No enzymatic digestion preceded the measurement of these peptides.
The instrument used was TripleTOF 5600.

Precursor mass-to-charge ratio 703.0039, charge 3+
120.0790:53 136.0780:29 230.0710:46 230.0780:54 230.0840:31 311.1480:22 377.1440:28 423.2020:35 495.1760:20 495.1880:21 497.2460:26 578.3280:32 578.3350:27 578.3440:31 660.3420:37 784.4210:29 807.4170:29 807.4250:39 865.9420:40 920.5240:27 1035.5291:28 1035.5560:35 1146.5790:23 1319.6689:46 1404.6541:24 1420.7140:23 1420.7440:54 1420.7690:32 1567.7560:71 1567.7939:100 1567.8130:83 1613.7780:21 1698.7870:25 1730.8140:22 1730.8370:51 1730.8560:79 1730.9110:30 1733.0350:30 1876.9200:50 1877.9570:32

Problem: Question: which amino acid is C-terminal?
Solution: Glutamine, symbol Q.

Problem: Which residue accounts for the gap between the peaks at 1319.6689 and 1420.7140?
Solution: Delta = 101.0451; match: threonine (T) (residue mass 101.0477).

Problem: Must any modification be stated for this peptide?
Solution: No, nothing to report.

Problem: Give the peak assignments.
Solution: y4 at 578.34; y6 at 807.42; y7 at 920.52; y8 at 1035.53; y11 at 1319.67; y11++ at 660.34; y12 at 1420.71; y13 at 1567.79; y13++ at 784.42; y14 at 1730.86; y14++ at 865.94; y15 at 1877.96; b2 at 230.08; b3 at 377.14; y9-NH3 at 1146.58; imm(F) at 120.08; imm(Y) at 136.08

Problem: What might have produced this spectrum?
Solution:
1) DNFYFTGVQDINDKRFQ (confidence 0.99)